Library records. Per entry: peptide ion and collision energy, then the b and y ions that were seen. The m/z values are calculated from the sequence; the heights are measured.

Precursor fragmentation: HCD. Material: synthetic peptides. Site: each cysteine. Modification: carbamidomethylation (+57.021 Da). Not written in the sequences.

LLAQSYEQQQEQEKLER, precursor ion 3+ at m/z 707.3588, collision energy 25
947.451 [10000] y15++
227.175 [9399] b2+
847.903 [5898] y13++
911.932 [2600] y14++
804.387 [2200] y12++
298.213 [2000] b3+
722.855 [1500] y11++
658.334 [900] y10++
1003.993 [900] y16++
426.271 [800] b4+
175.119 [500] y1+
417.246 [400] y3+
594.304 [400] y9++
304.162 [300] y2+
513.303 [300] b5+
545.341 [300] y4+
466.246 [200] y7++
530.275 [200] y8++
674.383 [200] y5+
802.442 [100] y6+
931.484 [100] y7+
1059.543 [100] y8+

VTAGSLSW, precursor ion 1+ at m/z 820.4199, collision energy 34
292.129 [10000] y2+
201.123 [6201] b2+
416.214 [4399] b5+
205.097 [3799] y1+
329.182 [3301] b4+
529.298 [2300] b6+
405.213 [900] y3+
620.304 [800] y6+
616.330 [600] b7+

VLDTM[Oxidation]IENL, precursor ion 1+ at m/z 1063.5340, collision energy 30
576.270 [10000] b5+
689.354 [3999] b6+
429.234 [3501] b4+
328.187 [2000] b3+
213.160 [1500] b2+
818.396 [1200] b7+
246.145 [1000] y2+
932.439 [800] b8+
488.271 [600] y4+
635.307 [600] y5+
375.187 [500] y3+

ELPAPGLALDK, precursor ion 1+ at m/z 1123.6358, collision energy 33
713.419 [10000] y7+
881.509 [4399] y9+
446.261 [1500] y4+
375.224 [700] y3+
749.419 [700] b8+
243.134 [600] b2+
340.187 [600] b3+
784.456 [600] y8+
262.140 [500] y2+
559.345 [500] y5+
616.366 [400] y6+
411.224 [300] b4+
678.382 [300] b7+
862.503 [300] b9+
994.593 [300] y10+
565.298 [200] b6+
147.113 [100] y1+

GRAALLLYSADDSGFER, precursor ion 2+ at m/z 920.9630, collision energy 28
595.283 [10000] y5+
1246.643 [9800] b12+
1131.616 [4500] b11+
710.310 [4399] y6+
175.119 [2700] y1+
1146.470 [2200] y10+
1666.807 [2100] b16+
1259.554 [1899] y11+
983.406 [1400] y9+
1372.638 [1400] y12+
1627.796 [1300] y15+
214.130 [900] b2+
695.456 [800] b7+
1390.696 [700] b14+
858.520 [600] b8+
1485.722 [600] y13+
582.372 [500] b6+
825.337 [500] y7+
945.552 [400] b9+
1537.765 [400] b15+
469.288 [300] b5+

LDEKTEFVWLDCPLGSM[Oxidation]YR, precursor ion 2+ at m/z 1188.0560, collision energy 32
999.439 [10000] y8+
1413.629 [10000] y11+
587.304 [5400] b5+
716.346 [5400] b6+
1227.550 [4600] y10+
1114.466 [4399] y9+
962.483 [4199] b8+
863.415 [3999] b7+
839.408 [3601] y7+
229.118 [3401] b2+
1512.697 [3000] y12+
358.161 [2600] b3+
486.256 [2200] b4+
175.119 [2000] y1+
1148.562 [1801] b9+
1659.766 [1801] y13+
338.182 [1400] y2+
1376.673 [1400] b11+
572.250 [1200] y4+
629.271 [1200] y5+
1889.856 [1200] y15+

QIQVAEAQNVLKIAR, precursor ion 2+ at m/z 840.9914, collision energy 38
1212.706 [10000] y11+
1012.626 [5898] y9+
1141.669 [5200] y10+
1311.774 [4700] y12+
242.150 [3501] b2+
1439.833 [3401] y13+
370.208 [3301] b3+
941.589 [2800] y8+
813.531 [2500] y7+
175.119 [2100] y1+
246.156 [1899] y2+
487.335 [1700] y4+
600.419 [1700] y5+
359.240 [1500] y3+
699.488 [1000] y6+
469.277 [300] b4+
506.817 [300] y9++
606.857 [300] y11++
571.338 [200] y10++
540.314 [100] b5+
720.420 [100] y13++
740.394 [100] b7+

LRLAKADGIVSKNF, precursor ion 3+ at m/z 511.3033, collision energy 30
384.740 [10000] b7++
626.890 [9199] b12++
166.086 [7202] y1+
594.325 [6401] y5+
582.409 [4800] b5+
454.314 [4399] b4+
495.256 [4399] y4+
280.129 [3999] y2+
327.227 [3601] b6++
469.793 [3201] b9++
519.327 [2400] b10++
683.912 [2400] b13++
562.843 [2000] b11++
653.446 [2000] b6+
768.473 [2000] b7+
408.224 [1600] y3+
413.251 [1600] b8++
764.430 [1600] y7+
1037.647 [1600] b10+
270.192 [1200] b2+
825.494 [1200] b8+
291.708 [800] b5++
938.578 [800] b9+
1124.679 [800] b11+
383.277 [400] b3+
631.859 [400] y12++
707.409 [400] y6+
879.457 [400] y8+

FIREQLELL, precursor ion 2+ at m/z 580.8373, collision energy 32
916.489 [10000] b7+
787.446 [2300] b6+
245.186 [2200] y2+
674.362 [2100] b5+
132.102 [1400] y1+
1029.573 [1300] b8+
337.685 [500] b5++
900.515 [500] y7+
394.227 [400] b6++
417.261 [400] b3+
458.748 [400] b7++
546.303 [300] b4+
261.160 [200] b2+

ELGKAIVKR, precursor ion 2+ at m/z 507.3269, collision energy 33
586.404 [10000] y5+
771.520 [7100] y7+
175.119 [4199] y1+
386.264 [3999] y7++
515.366 [3799] y4+
402.282 [2300] y3+
442.806 [2300] y8++
714.498 [1200] y6+
357.753 [1100] y6++
303.214 [900] y2+
499.287 [800] b5+
243.134 [600] b2+
428.250 [300] b4+
612.372 [300] b6+
293.705 [200] y5++
884.604 [200] y8+